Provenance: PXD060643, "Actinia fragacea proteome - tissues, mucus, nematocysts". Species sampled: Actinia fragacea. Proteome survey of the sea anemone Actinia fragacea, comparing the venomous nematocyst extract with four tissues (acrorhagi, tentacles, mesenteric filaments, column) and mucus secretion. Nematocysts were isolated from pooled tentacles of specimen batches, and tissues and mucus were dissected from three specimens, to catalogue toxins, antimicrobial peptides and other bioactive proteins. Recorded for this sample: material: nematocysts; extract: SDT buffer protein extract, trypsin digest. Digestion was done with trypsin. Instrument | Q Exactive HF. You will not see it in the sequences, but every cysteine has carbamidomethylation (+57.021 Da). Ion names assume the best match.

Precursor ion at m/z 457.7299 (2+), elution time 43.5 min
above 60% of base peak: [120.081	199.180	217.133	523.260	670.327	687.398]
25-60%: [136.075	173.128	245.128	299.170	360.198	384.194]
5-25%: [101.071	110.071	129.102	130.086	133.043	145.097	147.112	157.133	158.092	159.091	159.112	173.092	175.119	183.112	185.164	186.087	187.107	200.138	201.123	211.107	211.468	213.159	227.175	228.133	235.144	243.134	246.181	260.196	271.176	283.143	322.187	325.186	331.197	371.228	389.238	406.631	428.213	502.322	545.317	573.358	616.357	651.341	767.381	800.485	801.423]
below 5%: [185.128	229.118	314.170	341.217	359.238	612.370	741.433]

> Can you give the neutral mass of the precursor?
Taking the proton mass 1.00728 off the m/z and then multiplying by 2 gives 913.445 Da.

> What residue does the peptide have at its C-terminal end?
That is arginine (R).

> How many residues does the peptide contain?
Its length is 8 residues.

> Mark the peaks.
y(1)+ at 175.119, y(4)+ at 360.198, y(5)+ at 523.260, y(6)+ at 670.327, y(7)+ at 767.381, y(7)++ at 384.194, b(2)+ at 245.128, y(1)-NH3+ at 158.092, a(2)+ at 217.133, internal GAG at 186.087, imm(F) at 120.081, imm(Y) at 136.075

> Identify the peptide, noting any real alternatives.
{"FPFYGAGR": "99%"}
Likely interfering peptide: LINAIELK [z=2] - y(1)+ at 147.112, b(2)+ at 227.175, y(2)+ at 260.196, b(3)+ at 341.217, y(3)+ at 389.238, y(4)+ at 502.322, y(5)+ at 573.358, y(6)+ at 687.398, y(7)+ at 800.485